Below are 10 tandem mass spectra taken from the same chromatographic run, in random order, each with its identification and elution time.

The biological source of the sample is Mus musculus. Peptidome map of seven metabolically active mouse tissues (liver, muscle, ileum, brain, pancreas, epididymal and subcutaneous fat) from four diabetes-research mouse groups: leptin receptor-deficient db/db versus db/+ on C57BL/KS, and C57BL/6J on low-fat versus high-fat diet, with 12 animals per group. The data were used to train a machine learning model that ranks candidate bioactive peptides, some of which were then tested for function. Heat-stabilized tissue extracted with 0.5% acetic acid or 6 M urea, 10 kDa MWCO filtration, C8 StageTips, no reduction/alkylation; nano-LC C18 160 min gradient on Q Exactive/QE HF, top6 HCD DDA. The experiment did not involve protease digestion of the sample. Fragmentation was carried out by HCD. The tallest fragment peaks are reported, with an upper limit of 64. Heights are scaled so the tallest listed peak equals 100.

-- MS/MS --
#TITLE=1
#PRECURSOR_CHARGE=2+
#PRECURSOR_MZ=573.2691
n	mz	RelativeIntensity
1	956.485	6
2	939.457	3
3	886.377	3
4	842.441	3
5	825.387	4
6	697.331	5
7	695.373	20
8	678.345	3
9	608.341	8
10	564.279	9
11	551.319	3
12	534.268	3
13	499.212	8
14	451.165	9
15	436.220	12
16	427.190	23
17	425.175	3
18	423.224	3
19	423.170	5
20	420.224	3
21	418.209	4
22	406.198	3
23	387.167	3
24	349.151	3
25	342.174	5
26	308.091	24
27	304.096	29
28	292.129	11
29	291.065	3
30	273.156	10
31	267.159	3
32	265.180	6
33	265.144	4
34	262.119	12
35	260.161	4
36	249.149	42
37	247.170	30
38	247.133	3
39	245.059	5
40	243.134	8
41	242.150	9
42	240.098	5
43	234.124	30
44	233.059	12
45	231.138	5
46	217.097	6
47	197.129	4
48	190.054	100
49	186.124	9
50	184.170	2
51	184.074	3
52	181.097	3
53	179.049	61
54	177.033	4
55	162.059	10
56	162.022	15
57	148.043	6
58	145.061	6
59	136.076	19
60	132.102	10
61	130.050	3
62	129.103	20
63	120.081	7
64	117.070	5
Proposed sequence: (+42.01)-M(+15.99)NFSGKYQL
Conf.: almost certain
Also possible: nothing close
What each peak is:
132.102,y1
260.161,y2
423.224,y3
551.319,y4
608.341,y5
695.373,y6
842.441,y7
956.485,y8
190.054,b1
304.096,b2
451.165,b3
886.377,b7
242.150,y2-H2O
243.134,y2-NH3
406.198,y3-NH3
678.345,y6-NH3
939.457,y8-NH3
240.098,b2-CH4SO
387.167,b3-CH4SO
499.212,b8-NH3(2+)
162.059,a1
423.170,a3
273.156,int. SGK
292.129,int. FSG
349.151,int. NFS
420.224,int. KYQ
436.220,int. SGKY
120.081,immonium F
136.076,immonium Y
RT (min): 55.9

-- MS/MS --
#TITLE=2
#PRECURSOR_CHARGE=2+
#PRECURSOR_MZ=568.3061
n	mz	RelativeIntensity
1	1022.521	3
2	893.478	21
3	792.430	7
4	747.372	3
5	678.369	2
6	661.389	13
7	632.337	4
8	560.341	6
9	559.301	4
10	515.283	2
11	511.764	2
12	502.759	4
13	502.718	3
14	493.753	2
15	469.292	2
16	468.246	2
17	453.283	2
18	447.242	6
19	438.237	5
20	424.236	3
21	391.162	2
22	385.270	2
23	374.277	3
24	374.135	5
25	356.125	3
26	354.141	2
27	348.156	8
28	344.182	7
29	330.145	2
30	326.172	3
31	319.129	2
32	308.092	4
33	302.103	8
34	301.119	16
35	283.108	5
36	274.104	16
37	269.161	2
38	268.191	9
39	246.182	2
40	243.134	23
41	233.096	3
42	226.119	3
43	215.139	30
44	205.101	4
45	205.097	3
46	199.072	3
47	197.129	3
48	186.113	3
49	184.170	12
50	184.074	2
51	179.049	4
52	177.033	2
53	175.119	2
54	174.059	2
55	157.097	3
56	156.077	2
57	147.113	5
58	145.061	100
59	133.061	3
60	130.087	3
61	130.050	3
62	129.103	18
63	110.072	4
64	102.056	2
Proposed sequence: LETMTGEKVK
Conf.: almost certain
Also possible: nothing close
What each peak is:
147.113,y1
246.182,y2
374.277,y3
560.341,y5
661.389,y6
792.430,y7
893.478,y8
447.242,y8(2+)
1022.521,y9
511.764,y9(2+)
243.134,b2
344.182,b3
129.103,y1-H2O
130.087,y1-NH3
438.237,y8-H2O(2+)
502.759,y9-H2O(2+)
326.172,b3-H2O
215.139,a2
559.301,precursor-H2O(2+)
391.162,int. TMTG
102.056,immonium E
RT (min): 13.2

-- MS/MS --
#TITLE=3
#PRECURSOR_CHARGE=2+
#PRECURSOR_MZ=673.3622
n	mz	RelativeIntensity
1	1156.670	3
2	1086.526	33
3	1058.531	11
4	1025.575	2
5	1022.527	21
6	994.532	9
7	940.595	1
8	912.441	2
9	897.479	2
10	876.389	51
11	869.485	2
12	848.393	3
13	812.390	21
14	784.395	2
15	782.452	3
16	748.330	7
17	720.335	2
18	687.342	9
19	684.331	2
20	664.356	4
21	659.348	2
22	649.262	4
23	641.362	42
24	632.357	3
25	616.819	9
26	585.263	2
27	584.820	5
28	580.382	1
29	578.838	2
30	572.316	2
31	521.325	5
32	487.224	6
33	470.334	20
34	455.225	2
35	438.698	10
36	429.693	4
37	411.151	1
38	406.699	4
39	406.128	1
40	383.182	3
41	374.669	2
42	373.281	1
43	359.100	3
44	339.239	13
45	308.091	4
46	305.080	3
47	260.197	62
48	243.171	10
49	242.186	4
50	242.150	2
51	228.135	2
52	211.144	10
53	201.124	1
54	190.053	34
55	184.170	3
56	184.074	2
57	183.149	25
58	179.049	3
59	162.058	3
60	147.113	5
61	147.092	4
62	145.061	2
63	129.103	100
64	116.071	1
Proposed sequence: (+42.01)-M(+15.99)DTSRVQPIKL
Conf.: almost certain
Also possible: nothing close
What each peak is:
260.197,y2
373.281,y3
470.334,y4
940.595,y8
521.325,y9(2+)
1156.670,y10
578.838,y10(2+)
190.053,b1
305.080,b2
406.128,b3
649.262,b5
748.330,b6
374.669,b6(2+)
876.389,b7
438.698,b7(2+)
487.224,b8(2+)
1086.526,b9
242.186,y2-H2O
243.171,y2-NH3
585.263,b5-CH4SO
684.331,b6-CH4SO
812.390,b7-CH4SO
429.693,b7-H2O(2+)
1022.527,b9-CH4SO
162.058,a1
720.335,a6
848.393,a7
1058.531,a9
641.362,precursor-CH4SO(2+)
664.356,precursor-H2O(2+)
183.149,int. PI-CO
211.144,int. PI
228.135,int. VQ
339.239,int. PIK
RT (min): 43.8

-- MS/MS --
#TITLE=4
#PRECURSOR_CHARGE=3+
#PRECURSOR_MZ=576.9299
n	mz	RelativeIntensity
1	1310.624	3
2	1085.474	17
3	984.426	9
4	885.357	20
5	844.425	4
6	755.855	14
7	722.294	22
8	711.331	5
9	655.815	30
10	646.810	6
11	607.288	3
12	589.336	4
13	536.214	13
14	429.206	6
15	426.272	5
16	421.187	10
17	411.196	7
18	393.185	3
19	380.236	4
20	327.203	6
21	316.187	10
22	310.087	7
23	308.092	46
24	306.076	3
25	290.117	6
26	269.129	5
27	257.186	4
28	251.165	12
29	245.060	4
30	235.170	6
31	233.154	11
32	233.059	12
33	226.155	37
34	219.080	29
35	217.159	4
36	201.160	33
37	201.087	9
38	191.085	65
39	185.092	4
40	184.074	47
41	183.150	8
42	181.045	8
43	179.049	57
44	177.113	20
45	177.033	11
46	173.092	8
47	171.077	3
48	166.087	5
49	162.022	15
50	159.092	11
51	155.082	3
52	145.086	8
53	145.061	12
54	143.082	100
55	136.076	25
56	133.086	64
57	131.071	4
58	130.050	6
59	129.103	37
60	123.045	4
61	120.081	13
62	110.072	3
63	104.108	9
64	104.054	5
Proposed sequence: SMAEPKTVYWDRDM
Conf.: almost certain
Also possible: nothing close
What each peak is:
421.187,y3
536.214,y4
722.294,y5
885.357,y6
984.426,y7
1085.474,y8
607.288,y9(2+)
1310.624,y10
655.815,y10(2+)
755.855,y12(2+)
219.080,b2
290.117,b3
844.425,b8
646.810,y10-H2O(2+)
711.331,y11-H2O(2+)
191.085,a2
327.203,int. PKT
426.272,int. PKTV
589.336,int. PKTVY
104.054,immonium M
136.076,immonium Y
159.092,immonium W
RT (min): 81.2

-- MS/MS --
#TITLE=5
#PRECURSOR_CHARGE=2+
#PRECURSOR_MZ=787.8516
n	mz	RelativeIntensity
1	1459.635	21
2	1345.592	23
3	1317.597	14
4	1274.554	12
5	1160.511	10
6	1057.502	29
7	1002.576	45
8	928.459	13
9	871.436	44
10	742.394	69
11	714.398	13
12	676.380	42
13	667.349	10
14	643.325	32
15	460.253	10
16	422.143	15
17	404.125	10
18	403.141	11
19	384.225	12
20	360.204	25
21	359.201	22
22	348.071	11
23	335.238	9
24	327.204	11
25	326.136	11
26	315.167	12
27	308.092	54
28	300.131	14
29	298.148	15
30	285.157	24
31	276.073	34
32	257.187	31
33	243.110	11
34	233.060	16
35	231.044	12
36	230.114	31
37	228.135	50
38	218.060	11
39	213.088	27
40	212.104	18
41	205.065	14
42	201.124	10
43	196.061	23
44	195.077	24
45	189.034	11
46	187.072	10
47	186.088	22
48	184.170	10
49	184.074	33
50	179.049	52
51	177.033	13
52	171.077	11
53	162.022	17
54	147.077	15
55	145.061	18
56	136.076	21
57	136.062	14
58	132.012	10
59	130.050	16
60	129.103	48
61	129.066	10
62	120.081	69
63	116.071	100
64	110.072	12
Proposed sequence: (+42.01)-AMRELVEGECGGANP
Conf.: almost certain
Also possible: nothing close
What each peak is:
116.071,y1
230.114,y2
643.325,b5
742.394,b6
871.436,b7
928.459,b8
1057.502,b9
1160.511,b10
1274.554,b12
1345.592,b13
1459.635,b14
212.104,y2-H2O
213.088,y2-NH3
714.398,a6
1317.597,a13
186.088,int. GGA
218.060,int. CGG
243.110,int. GAN
300.131,int. GGAN
RT (min): 80.2

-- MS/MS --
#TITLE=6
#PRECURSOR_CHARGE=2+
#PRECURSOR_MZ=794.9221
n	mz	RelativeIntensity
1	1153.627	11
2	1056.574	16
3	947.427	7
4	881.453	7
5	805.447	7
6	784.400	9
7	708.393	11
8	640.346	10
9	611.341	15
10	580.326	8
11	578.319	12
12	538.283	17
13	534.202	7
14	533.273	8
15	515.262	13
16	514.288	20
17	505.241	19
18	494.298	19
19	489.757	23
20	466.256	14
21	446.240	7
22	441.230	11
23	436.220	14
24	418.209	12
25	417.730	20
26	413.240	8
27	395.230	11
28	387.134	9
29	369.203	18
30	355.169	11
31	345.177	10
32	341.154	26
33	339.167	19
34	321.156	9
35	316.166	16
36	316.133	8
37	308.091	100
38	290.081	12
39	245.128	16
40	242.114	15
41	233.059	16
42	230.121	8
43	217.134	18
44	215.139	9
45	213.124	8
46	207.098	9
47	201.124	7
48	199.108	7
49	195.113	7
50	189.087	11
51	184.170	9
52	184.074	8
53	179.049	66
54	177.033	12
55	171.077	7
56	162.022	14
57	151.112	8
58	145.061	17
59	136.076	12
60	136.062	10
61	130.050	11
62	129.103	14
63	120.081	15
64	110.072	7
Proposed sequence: SGPPPPPPGPPPPPIST
Conf.: almost certain
Also possible: nothing close
What each peak is:
207.098,y2
514.288,y5
611.341,y6
708.393,y7
805.447,y8
1056.574,y11
1153.627,y12
145.061,b2
242.114,b3
339.167,b4
436.220,b5
533.273,b6
784.400,b9
881.453,b10
189.087,y2-H2O
321.156,b4-H2O
418.209,b5-H2O
515.262,b6-H2O
395.230,int. PPIS
446.240,int. PPPPG
RT (min): 46.2

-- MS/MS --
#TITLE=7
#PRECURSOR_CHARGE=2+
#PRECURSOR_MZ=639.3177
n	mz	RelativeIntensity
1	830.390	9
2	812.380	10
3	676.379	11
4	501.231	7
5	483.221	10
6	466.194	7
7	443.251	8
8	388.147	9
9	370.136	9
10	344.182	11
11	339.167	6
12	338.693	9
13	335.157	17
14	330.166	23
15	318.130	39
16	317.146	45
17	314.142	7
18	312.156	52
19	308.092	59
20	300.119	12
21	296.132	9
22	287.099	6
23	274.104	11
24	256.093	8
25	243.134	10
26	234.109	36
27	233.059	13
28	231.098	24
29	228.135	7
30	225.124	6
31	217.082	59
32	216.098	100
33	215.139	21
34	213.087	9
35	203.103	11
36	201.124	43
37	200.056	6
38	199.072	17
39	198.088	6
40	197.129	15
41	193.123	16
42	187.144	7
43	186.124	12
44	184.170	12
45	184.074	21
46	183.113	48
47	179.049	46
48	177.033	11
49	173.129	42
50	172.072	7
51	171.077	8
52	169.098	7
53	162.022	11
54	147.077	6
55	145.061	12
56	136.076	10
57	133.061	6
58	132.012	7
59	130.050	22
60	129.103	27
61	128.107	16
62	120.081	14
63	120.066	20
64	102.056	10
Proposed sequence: VTELNGDTITNT
Conf.: almost certain
Also possible: nothing close
What each peak is:
120.066,y1
234.109,y2
335.157,y3
201.124,b2
330.166,b3
443.251,b4
830.390,b8
102.056,y1-H2O
216.098,y2-H2O
217.082,y2-NH3
317.146,y3-H2O
318.130,y3-NH3
183.113,b2-H2O
312.156,b3-H2O
812.380,b8-H2O
173.129,a2
172.072,int. NG
187.144,int. TI-CO
197.129,int. TI-H2O
203.103,int. TE-CO
213.087,int. TE-H2O
215.139,int. TI
225.124,int. EL-H2O
228.135,int. LN
231.098,int. TE
243.134,int. EL
256.093,int. GDT-H2O
274.104,int. GDT
287.099,int. NGD
344.182,int. TEL
388.147,int. NGDT
RT (min): 36.5

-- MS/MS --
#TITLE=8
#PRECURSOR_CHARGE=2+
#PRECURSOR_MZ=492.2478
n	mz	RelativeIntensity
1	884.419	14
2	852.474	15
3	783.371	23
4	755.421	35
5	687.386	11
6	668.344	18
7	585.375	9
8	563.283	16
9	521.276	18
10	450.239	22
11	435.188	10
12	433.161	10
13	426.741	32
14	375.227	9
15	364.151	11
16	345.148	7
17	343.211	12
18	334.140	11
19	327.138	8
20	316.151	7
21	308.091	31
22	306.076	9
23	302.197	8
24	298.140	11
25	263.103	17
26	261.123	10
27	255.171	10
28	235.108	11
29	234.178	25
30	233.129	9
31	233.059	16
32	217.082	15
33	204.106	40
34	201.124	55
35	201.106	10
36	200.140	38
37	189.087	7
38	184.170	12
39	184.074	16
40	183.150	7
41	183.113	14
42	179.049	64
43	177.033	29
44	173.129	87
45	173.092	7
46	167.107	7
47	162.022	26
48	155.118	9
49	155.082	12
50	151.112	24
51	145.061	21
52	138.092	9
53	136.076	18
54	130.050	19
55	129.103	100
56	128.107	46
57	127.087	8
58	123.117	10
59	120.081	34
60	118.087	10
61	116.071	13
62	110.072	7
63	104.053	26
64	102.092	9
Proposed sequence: VTDFAKTCV
Conf.: almost certain
Also possible: nothing close
What each peak is:
118.087,y1
450.239,y4
521.276,y5
668.344,y6
783.371,y7
884.419,y8
201.124,b2
316.151,b3
183.113,b2-H2O
298.140,b3-H2O
173.129,a2
334.140,int. DFA
364.151,int. TDF
435.188,int. TDFA
120.081,immonium F
RT (min): 35.9

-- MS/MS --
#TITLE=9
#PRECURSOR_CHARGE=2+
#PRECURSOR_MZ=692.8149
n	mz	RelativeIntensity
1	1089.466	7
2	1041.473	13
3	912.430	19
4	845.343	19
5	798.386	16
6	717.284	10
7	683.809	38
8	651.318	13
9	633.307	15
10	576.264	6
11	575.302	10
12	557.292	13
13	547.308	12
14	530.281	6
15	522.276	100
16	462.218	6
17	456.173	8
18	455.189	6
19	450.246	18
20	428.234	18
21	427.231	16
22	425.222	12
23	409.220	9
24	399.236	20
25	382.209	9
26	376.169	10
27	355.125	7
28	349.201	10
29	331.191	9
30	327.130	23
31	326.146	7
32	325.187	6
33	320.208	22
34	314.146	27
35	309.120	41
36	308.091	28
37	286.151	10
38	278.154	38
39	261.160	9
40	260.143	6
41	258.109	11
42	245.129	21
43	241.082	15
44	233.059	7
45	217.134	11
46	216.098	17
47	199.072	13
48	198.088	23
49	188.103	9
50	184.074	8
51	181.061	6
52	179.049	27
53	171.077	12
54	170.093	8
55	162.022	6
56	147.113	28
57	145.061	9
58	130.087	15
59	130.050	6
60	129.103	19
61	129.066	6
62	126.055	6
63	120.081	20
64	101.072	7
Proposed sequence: QSQENFEPFMK
Conf.: almost certain
Also possible: nothing close
What each peak is:
147.113,y1
278.154,y2
425.222,y3
522.276,y4
651.318,y5
798.386,y6
912.430,y7
1041.473,y8
216.098,b2
129.103,y1-H2O
130.087,y1-NH3
260.143,y2-H2O
633.307,y5-H2O
576.264,y9-H2O(2+)
198.088,b2-H2O
199.072,b2-NH3
326.146,b3-H2O
327.130,b3-NH3
455.189,b4-H2O
456.173,b4-NH3
717.284,b6-NH3
845.343,b7-H2O
1089.466,b9-H2O
101.072,a1
188.103,a2
683.809,precursor-H2O(2+)
217.134,int. PF-CO
245.129,int. PF
258.109,int. QE
376.169,int. PFM
120.081,immonium F
RT (min): 51.4

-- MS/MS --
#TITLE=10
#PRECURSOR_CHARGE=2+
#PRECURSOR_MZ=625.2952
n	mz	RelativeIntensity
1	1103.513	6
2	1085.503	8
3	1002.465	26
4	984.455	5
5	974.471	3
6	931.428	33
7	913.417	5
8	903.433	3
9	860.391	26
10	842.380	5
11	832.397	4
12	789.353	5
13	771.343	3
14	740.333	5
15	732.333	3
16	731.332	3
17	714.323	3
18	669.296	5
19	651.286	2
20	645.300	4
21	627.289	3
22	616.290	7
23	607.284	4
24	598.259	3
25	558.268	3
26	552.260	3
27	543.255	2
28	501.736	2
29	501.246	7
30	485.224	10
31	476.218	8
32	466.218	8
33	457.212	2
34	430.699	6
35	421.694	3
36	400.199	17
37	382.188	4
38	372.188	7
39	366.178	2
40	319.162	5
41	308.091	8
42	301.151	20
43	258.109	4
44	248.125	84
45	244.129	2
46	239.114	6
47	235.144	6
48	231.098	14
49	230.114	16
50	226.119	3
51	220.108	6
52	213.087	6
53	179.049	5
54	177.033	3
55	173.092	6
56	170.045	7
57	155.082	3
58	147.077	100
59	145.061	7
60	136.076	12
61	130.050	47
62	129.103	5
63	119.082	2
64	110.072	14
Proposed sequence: YVHTGSSGAAATQ
Conf.: almost certain
Also possible: nothing close
What each peak is:
147.077,y1
248.125,y2
319.162,y3
400.199,b3
501.246,b4
558.268,b5
645.300,b6
732.333,b7
789.353,b8
860.391,b9
430.699,b9(2+)
931.428,b10
466.218,b10(2+)
1002.465,b11
501.736,b11(2+)
1103.513,b12
552.260,b12(2+)
130.050,y1-NH3
230.114,y2-H2O
231.098,y2-NH3
301.151,y3-H2O
372.188,y4-H2O
731.332,y9-H2O
485.224,y11-H2O(2+)
382.188,b3-H2O
627.289,b6-H2O
714.323,b7-H2O
771.343,b8-H2O
842.380,b9-H2O
421.694,b9-H2O(2+)
913.417,b10-H2O
457.212,b10-H2O(2+)
984.455,b11-H2O
1085.503,b12-H2O
543.255,b12-H2O(2+)
235.144,a2
832.397,a9
903.433,a10
974.471,a11
616.290,precursor-H2O(2+)
145.061,int. GS
155.082,int. AT-H2O
173.092,int. AT
226.119,int. AAT-H2O
239.114,int. HT
244.129,int. AAT
110.072,immonium H
136.076,immonium Y
RT (min): 7.8